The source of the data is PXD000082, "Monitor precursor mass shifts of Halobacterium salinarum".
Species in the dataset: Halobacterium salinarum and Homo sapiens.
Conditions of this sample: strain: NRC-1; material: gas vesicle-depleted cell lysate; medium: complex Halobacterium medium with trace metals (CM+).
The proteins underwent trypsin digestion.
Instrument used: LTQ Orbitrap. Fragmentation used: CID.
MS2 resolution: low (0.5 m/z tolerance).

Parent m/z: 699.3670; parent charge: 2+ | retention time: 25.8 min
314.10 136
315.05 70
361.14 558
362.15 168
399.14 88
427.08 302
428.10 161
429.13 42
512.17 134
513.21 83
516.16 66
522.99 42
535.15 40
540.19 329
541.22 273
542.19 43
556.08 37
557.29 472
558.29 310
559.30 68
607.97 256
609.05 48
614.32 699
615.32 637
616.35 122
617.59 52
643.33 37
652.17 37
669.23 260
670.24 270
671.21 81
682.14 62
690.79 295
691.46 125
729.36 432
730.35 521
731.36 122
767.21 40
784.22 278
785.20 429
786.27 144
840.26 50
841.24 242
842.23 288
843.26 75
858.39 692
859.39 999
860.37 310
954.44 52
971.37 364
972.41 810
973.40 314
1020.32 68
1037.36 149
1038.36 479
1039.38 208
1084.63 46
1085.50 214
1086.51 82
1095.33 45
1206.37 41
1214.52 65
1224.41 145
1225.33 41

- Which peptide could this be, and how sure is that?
  1. LAEIIEDGPVGER: 99%

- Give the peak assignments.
  314.10 is b3; 361.14 is y3; 362.15 is y3 iso1; 399.14 is a4; 427.08 is b4; 512.17 is a5; 540.19 is b5; 557.29 is y5; 614.32 is y6; 669.23 is b6; 729.36 is y7; 784.22 is b7; 840.26 is y8-H2O; 841.24 is b8; 858.39 is y8; 954.44 is y9-NH3; 971.37 is y9; 1037.36 is b10; 1084.63 is y10

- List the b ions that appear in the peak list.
  b3, b4, b5, b6, b7, b8 and b10.